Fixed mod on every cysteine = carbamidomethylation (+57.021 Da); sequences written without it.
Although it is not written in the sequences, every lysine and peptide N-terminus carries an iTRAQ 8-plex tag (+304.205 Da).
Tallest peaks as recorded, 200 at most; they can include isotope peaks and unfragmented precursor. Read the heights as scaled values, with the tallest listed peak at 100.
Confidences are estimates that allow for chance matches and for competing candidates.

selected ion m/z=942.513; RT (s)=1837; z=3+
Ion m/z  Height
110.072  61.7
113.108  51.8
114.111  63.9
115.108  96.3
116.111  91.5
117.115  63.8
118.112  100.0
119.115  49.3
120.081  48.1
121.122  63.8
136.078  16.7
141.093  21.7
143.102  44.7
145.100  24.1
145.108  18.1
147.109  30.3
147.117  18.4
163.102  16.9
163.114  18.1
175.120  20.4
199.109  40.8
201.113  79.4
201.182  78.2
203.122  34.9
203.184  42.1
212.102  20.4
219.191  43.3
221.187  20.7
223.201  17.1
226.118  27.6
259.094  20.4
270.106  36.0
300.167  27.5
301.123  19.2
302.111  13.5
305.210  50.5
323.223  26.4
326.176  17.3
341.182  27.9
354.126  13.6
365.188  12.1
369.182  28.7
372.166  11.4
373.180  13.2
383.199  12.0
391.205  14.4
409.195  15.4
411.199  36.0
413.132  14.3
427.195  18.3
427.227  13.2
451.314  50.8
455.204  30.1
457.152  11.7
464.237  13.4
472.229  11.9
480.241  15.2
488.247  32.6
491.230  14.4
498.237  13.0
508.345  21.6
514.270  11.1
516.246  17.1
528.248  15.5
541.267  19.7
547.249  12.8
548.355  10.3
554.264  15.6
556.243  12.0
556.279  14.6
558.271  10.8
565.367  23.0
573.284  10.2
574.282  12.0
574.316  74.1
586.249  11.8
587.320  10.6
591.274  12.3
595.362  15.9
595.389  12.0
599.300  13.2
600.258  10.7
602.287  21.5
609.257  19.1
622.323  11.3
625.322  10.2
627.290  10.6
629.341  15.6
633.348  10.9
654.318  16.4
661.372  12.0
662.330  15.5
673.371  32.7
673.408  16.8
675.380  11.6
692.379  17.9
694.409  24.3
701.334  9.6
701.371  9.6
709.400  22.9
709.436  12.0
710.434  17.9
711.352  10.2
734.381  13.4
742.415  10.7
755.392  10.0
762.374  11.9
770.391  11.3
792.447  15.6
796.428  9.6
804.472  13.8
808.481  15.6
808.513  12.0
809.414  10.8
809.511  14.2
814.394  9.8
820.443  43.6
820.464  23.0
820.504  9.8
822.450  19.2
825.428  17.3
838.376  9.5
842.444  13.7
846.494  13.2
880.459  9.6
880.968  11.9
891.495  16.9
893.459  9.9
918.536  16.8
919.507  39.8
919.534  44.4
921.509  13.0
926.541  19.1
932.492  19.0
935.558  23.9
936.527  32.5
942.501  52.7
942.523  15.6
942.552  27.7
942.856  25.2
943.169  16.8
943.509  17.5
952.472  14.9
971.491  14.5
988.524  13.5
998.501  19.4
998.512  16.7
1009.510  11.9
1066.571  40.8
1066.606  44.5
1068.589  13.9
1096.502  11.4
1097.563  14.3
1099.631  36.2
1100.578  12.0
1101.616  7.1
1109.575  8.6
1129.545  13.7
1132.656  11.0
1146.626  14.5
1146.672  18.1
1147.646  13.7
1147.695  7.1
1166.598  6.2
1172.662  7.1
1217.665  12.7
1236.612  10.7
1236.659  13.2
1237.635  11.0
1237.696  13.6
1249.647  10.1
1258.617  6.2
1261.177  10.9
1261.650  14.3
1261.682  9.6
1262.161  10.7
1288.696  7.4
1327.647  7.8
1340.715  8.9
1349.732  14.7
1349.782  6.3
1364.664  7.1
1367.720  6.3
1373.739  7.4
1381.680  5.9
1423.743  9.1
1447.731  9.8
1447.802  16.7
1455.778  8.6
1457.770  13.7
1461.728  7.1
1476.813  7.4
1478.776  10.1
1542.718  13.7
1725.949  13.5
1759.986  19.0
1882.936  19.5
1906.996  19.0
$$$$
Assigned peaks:
  451.314 y1
  508.345 y2
  595.362 y3
  709.400 y4
  808.481 y5
  936.527 y6
  1236.659 y8
  1349.732 y9
  675.380 y9^2
  880.459 y13^2
  1906.996 y14
  574.316 b3
  673.371 b4
  820.443 b5
  919.507 b6
  1066.571 b7
  1009.510 b15^2
  692.379 y4-NH3
  918.536 y6-H2O
  792.447 a5
  942.501 p^3
  427.227 QGQL internal
  528.248 HYQV internal
  110.072 H immonium
  136.078 Y immonium
  305.210 whole tag
  113.108 tag reporter
  114.111 tag reporter
  115.108 tag reporter
  116.111 tag reporter
  117.115 tag reporter
  118.112 tag reporter
  119.115 tag reporter
  121.122 tag reporter
  880.968 y13^2+i
ID: PGDVFVFPQGQLHYQVNSGK (prob. 99%)
Chemical formula: C116[13C]14H197N33[15N]2O35
Calculated mass: 2824.5122 Da
Backbone bonds with an ion: 13 of 19
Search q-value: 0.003
Protein: Germin-like protein (Ahy_A09g045604, A0A445BMQ6)
Residues whose order the peaks leave open: P1-D3, P8-Q11, H13-Y14

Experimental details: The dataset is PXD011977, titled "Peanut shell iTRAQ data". Sampled organism(s): Arachis hypogaea. Sample details: run type: fraction series; material: shell; extract: high-pH reversed-phase peptide fraction; itraq channels: mixed treatment conditions. Digestion was done with trypsin. Instrument of acquisition: TripleTOF 5600.